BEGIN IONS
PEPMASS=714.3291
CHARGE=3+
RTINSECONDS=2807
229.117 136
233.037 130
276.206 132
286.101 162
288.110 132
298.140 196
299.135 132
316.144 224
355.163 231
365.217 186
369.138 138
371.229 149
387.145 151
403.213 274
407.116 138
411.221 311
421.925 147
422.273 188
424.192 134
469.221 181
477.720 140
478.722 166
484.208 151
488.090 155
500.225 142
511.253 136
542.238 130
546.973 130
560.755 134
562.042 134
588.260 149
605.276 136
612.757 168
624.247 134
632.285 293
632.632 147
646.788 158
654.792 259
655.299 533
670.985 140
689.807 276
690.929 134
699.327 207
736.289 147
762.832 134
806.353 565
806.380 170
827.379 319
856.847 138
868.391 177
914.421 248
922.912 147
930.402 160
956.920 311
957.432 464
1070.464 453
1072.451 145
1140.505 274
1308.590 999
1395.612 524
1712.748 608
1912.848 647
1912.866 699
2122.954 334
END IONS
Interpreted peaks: {"y3 +FKK": 422.273, "y7^2": 477.720, "y9 +AD": 1140.505, "y11 +PA": 1308.590, "y11^2": 654.792, "y12 +S": 1395.612, "y13^2 +E": 762.832, "y14^2 +S": 806.353, "y15 +T": 1712.748, "y17 +SL": 1912.866, "y17^2": 956.920, "b2 +DL": 229.117, "b3 +S": 316.144, "y12-NH3^2": 689.807, "b3-H2O": 298.140, "b4-H2O": 411.221}
Matches:
* DLSLTSESPAADQC(+57.02)EDFKK, probability 99%
Modified residues: carbamidomethylation on C14
Precursor error: +1.1 ppm
Share of listed intensity explained: 38%
Bond coverage: 10 of 18
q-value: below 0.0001
Measured neutral mass: 2139.965 Da
Order not shown by the fragments: D1-L2, P9-A10, A11-D12, Q13-D16, F17-K19

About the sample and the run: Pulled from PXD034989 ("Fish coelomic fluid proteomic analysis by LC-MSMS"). Enzymatic digestion was performed using trypsin. Instrument: timsTOF Pro.